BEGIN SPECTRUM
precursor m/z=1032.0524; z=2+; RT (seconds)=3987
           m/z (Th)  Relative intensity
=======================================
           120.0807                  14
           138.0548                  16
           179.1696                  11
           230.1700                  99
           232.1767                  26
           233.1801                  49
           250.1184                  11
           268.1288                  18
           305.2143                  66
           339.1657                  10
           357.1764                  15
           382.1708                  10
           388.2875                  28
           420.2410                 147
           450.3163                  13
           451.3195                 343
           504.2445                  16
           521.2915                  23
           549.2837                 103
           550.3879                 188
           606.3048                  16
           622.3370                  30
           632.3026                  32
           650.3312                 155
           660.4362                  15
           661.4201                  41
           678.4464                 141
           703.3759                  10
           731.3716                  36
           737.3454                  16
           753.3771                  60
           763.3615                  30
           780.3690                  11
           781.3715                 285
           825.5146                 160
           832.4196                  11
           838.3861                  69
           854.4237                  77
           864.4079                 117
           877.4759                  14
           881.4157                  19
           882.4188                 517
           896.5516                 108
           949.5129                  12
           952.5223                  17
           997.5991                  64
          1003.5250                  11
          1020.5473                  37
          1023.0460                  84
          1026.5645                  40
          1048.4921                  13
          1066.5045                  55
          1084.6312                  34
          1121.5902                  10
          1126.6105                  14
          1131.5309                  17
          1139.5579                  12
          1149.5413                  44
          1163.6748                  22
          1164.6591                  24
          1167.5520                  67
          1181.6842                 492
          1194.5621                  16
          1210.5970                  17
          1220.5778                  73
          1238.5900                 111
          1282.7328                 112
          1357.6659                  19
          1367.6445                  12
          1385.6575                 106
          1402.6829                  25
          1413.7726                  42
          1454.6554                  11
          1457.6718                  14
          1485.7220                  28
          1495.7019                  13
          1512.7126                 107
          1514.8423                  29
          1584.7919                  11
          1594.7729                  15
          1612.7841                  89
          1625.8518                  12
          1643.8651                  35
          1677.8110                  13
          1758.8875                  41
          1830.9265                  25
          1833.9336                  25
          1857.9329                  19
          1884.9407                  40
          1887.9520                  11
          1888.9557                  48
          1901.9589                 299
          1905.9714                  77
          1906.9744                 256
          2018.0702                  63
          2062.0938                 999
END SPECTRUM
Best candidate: (+304.21)-DETMTPSTAFQVK(+304.21)
Confidence: 99%
Not ruled out: nothing close
Mods: a TMTpro tag on the N-terminus and a TMTpro tag on K13
Elemental formula: C78[13C]14H149N17[15N]4O29S
Calculated mass: 2062.0902 Da
Cleavages seen: 12 of 12
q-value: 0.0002
Protein's organism: Rattus norvegicus
Annotation: y1 = 451.3195, y2 = 550.3879, y3 = 678.4464, y4 = 825.5146, y5 = 896.5516, y6 = 997.5991, y7 = 1084.6312, y8 = 1181.6842, y9 = 1282.7328, y10 = 1413.7726, y12 = 1643.8651, b1 = 420.2410, b2 = 549.2837, b3 = 650.3312, b4 = 781.3715, b5 = 882.4188, b7 = 1066.5045, b8 = 1167.5520, b9 = 1238.5900, b10 = 1385.6575, b12 = 1612.7841, y3-H2O = 660.4362, y3-NH3 = 661.4201, y8-H2O = 1163.6748, y8-NH3 = 1164.6591, y12-H2O = 1625.8518, b4-H2O = 763.3615, b5-H2O = 864.4079, b7-H2O = 1048.4921, b8-H2O = 1149.5413, b9-H2O = 1220.5778, b10-H2O = 1367.6445, b11-H2O = 1495.7019, b12-H2O = 1594.7729, a2 = 521.2915, a3 = 622.3370, a4 = 753.3771, a5 = 854.4237, a8 = 1139.5579, a9 = 1210.5970, a10 = 1357.6659, a12 = 1584.7919, parent-H2O++ = 1023.0460, internal-PSTA = 357.1764, internal-PSTAF = 504.2445, internal-PSTAFQ = 632.3026, imm F = 120.0807, intact tag = 305.2143

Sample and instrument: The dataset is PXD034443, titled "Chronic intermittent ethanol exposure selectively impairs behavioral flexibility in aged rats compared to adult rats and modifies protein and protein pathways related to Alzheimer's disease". Source organism: Rattus norvegicus. Digestion of the proteins employed trypsin. Which instrument? Q Exactive HF.